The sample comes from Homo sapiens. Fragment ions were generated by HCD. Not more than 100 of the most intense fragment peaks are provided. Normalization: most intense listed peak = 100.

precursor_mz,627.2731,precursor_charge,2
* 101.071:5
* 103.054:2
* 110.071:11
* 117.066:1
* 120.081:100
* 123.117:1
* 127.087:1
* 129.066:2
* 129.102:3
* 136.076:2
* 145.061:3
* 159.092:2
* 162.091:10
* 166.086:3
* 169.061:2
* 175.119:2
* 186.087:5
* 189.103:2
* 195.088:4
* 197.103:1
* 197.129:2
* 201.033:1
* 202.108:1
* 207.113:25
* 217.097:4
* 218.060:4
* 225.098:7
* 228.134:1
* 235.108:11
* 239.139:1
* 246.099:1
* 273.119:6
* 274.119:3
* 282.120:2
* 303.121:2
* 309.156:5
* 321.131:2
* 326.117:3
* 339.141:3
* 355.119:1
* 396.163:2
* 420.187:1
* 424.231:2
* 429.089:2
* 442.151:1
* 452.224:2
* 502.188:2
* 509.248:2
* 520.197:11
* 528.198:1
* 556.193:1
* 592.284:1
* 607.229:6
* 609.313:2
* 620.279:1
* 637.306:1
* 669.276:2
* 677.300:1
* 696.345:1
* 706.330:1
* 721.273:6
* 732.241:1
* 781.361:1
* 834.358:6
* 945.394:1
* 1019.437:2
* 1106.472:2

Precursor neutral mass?
Mass (neutral) 1252.532 Da, computed as (m/z − 1.00728) × 2.

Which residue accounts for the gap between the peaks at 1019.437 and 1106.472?
The peaks are 87.035 apart, matching serine (S) with residue mass 87.032.

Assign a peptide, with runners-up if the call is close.
FSGQLNSHGC(+57.02)F (confidence 99%)

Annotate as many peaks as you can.
imm Q at 101.071, imm H at 110.071, int SG-CO at 117.066, imm F at 120.081, int SG at 145.061, y1 at 166.086, int GQ at 186.087, int HG at 195.088, int SH-CO at 197.103, a2 at 207.113, b2-H2O at 217.097, int GC(+57.02) at 218.060, int SH at 225.098, int LN at 228.134, b2 at 235.108, int SGQ at 273.119, b3-H2O at 274.119, int SHG at 282.120, int NSH-H2O at 321.131, y2 at 326.117, int NSH at 339.141, int HGC(+57.02) at 355.119, int NSHG at 396.163, b4 at 420.187, int SHGC(+57.02) at 442.151, int LNSH at 452.224, y4-H2O at 502.188, y4 at 520.197, y5 at 607.229, y6 at 721.273, y7 at 834.358, y8-NH3 at 945.394, y9 at 1019.437, y10 at 1106.472

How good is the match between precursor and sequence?
The expected m/z is 627.2720, making the error +1.7 ppm.

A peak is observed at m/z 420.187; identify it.
m/z 420.187 = b4; the first 4 residues (FSGQ), charge 1+.

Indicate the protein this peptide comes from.
Alpha-2-macroglobulin (A2M, P01023), residues 290 to 300.